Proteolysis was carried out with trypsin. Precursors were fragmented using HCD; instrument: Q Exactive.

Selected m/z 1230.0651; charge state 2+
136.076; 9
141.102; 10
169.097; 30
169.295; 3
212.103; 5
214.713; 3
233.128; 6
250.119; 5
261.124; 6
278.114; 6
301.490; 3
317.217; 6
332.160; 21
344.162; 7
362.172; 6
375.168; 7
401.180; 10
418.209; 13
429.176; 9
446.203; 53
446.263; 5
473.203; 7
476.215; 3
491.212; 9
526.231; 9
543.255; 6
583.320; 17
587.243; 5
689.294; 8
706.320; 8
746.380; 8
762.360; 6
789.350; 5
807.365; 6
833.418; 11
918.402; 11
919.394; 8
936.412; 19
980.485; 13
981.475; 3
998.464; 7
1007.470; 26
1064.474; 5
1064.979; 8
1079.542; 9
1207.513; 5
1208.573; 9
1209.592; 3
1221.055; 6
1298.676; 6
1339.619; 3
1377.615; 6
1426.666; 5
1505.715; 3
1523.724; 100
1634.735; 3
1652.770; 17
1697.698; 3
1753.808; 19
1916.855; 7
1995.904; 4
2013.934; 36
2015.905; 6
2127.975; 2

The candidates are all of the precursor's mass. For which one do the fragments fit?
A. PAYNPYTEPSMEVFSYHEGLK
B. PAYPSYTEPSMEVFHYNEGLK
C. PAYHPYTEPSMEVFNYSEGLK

PAYNPYTEPSMEVFSYHEGLK, option A.

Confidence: 0.99
What each peak is:
y3+	317.217
y4+	446.263
y5+	583.320
y6+	746.380
y7+	833.418
y8+	980.485
y9+	1079.542
y10+	1208.573
y11+	1339.619
y12+	1426.666
y13+	1523.724
y13++	762.360
y14+	1652.770
y15+	1753.808
y16+	1916.855
y17+	2013.934
y17++	1007.470
y18+	2127.975
y18++	1064.474
b2+	169.097
b3+	332.160
b4+	446.203
b5+	543.255
b6+	706.320
b7+	807.365
b8+	936.412
y13-H2O+	1505.715
y14-H2O+	1634.735
y17-H2O+	1995.904
y17-H2O++	998.464
b4-NH3+	429.176
b5-NH3+	526.231
b6-NH3+	689.294
b7-H2O+	789.350
b8-H2O+	918.402
b8-NH3+	919.394
a2+	141.102
a4+	418.209
precursor-H2O++	1221.055
int. NP	212.103
int. PY-CO	233.128
int. YN-CO	250.119
int. PY	261.124
int. YN	278.114
int. PYT-H2O	344.162
int. PYT	362.172
int. YNP	375.168
int. NPYT	476.215
int. PYTE	491.212
immonium Y	136.076
y18++ isotope	1064.979